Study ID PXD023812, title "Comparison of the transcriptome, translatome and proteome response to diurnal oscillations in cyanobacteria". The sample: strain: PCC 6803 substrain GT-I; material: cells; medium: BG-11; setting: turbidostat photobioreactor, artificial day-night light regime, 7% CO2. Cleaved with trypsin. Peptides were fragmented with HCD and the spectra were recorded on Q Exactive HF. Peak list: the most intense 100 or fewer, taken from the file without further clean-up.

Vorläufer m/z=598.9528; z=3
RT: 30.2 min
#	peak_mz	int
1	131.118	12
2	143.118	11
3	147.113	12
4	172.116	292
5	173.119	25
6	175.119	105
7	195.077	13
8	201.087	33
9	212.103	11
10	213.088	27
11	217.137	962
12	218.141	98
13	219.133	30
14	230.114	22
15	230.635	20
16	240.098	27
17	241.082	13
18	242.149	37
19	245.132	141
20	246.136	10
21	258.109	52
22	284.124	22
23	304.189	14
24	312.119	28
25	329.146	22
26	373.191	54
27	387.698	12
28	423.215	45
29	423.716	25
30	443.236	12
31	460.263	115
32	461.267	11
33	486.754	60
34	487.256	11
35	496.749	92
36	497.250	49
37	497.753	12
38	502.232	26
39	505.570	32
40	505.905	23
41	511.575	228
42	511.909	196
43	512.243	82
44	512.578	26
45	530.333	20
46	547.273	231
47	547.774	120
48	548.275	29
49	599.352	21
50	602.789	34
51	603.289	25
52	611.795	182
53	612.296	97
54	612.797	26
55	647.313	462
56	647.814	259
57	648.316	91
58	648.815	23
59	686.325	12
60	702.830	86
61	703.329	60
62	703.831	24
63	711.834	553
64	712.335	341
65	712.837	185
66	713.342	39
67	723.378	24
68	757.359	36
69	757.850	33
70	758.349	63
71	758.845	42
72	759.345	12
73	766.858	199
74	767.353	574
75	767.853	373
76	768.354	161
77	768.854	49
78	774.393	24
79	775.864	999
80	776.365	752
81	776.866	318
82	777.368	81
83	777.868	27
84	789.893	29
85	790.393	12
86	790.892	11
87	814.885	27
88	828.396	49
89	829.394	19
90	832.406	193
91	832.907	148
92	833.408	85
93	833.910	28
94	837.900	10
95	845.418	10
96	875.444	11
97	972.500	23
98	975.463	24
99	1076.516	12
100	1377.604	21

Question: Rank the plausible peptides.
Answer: MIQEAETFAAQDRER
ID confidence: very strong

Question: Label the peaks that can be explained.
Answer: 775.864 [y13++], 217.137 [a2], 776.365 [y13++ isotope], 767.353 [y13-NH3++], 711.834 [y12++], 647.313 [y11++], 767.853 [y13-NH3++ isotope], 712.335 [y12++ isotope], 776.866 [y13++ 2nd isotope], 647.814 [y11++ isotope], 547.273 [y9++], 766.858 [y13-H2O++], 832.406 [y14++], 712.837 [y12++ 2nd isotope], 611.795 [y10++], 768.354 [y13-NH3++ 2nd isotope], 832.907 [y14++ isotope], 245.132 [b2], 547.774 [y9++ isotope], 460.263 [y3], 175.119 [y1], 218.141 [a2 isotope], 612.296 [y10++ isotope], 496.749 [y8++], 648.316 [y11++ 2nd isotope], 702.830 [y12-H2O++], 833.408 [y14++ 2nd isotope], 777.368 [y13++ 3rd isotope], 703.329 [y12-H2O++ isotope], 373.191 [b3], 258.109 [internal QE], 768.854 [y13-NH3++ 3rd isotope], 497.250 [y8++ isotope], 828.396 [y7-NH3], 423.215 [y7++], 713.342 [y12++ 3rd isotope], 242.149 [internal IQ], 757.359 [y6-NH3], 602.789 [y10-H2O++], 201.087 [internal EA], 548.275 [y9++ 2nd isotope], 833.910 [y14++ 3rd isotope], 240.098 [internal QE-H2O], 502.232 [b4], 612.797 [y10++ 2nd isotope], 603.289 [y10-H2O++ isotope], 423.716 [y7++ isotope], 975.463 [y8-NH3], 703.831 [y12-H2O++ 2nd isotope], 774.393 [y6], 648.815 [y11++ 3rd isotope], 230.114 [internal QE-CO], 329.146 [internal QEA], 230.635 [y3++], 829.394 [y7-NH3 isotope], 686.325 [y5-NH3], 387.698 [y6++], 1076.516 [y9-NH3], 497.753 [y8++ 2nd isotope], 443.236 [y3-NH3], 461.267 [y3 isotope], 246.136 [b2 isotope], 845.418 [y7]

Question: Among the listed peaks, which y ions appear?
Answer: y1, y3, y6, y7, y8, y9, y10, y11, y12, y13 and y14.

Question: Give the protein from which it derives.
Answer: Chaperone protein dnaK3 (dnaK3, P73098), residues 510 to 524.